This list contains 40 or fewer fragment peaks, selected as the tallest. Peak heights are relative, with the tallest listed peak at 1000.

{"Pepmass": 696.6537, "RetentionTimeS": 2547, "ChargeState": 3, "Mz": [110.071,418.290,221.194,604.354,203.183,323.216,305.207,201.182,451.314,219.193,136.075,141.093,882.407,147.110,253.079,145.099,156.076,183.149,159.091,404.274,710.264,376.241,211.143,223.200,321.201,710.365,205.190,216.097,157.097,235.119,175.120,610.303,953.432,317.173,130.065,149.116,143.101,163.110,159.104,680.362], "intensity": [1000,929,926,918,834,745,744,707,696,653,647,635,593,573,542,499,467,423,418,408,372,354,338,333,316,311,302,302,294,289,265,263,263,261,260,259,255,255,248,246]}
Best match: HPEC(cam)WPINTAGDAFYGPR (moderate, 80%); none of these (very low, 20%)
Precursor neutral mass: 2086.939 Da
Fragment annotation:
- 175.12: y1+
- 710.37: y6+
- 882.41: y8+
- 953.43: y9+
- 235.12: b2+
- 710.26: b5+
- 110.07: immonium H
- 136.08: immonium Y
- 159.09: immonium W

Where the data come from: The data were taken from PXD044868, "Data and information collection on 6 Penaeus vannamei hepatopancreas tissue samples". Species of origin: Penaeus vannamei. Experimental condition: material: hepatopancreas; treatment: white spot syndrome virus infection; time: 12 h post infection. The enzyme used for digestion was trypsin. What were the spectra measured on? Q Exactive HF.